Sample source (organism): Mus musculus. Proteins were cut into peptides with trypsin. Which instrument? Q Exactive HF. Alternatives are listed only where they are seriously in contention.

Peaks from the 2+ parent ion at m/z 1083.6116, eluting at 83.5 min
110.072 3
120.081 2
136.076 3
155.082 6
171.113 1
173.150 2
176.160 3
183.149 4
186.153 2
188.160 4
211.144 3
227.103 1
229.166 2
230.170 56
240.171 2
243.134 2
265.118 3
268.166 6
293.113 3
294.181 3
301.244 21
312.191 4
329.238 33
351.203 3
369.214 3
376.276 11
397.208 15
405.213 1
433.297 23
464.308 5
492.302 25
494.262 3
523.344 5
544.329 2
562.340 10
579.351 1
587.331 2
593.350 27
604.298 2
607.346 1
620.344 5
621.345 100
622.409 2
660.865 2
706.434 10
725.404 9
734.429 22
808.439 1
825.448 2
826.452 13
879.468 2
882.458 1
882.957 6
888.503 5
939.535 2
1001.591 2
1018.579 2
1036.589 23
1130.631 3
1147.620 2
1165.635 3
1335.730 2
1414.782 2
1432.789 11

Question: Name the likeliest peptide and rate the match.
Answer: {"[TMT6plex]-VYEIPGLEPITYEGK[TMT6plex]": "very strong"}

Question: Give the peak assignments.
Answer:
136.076	Imm-Y
155.082	int. PG
171.113	int. GL
183.149	int. IP-CO
211.144	int. IP
227.103	int. EP
230.170	intact tag
243.134	int. EI
265.118	int. TY
268.166	int. IPG
293.113	int. YE
294.181	int. PIT-H2O
301.244	a1
312.191	int. PIT
329.238	b1
376.276	y1
397.208	int. EIPG
433.297	y2
464.308	a2
492.302	b2
494.262	int. PGLEP
544.329	y3-H2O
562.340	y3
593.350	a3
604.298	int. PITYE
607.346	int. PGLEPI
621.345	b3
706.434	a4
725.404	y4
734.429	b4
808.439	y5-H2O
826.452	y5
888.503	b6
939.535	y6
1001.591	b7
1018.579	y7-H2O
1036.589	y7
1130.631	b8
1147.620	y8-H2O
1165.635	y8
1335.730	y10
1414.782	y11-H2O
1432.789	y11

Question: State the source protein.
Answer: Large ribosomal subunit protein mL37 (Mrpl37, Q921S7), residues 49 to 63.

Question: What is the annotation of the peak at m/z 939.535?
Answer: The identity of the m/z 939.535 peak is y6: the last 6 residues (ITYEGK), charge 1+.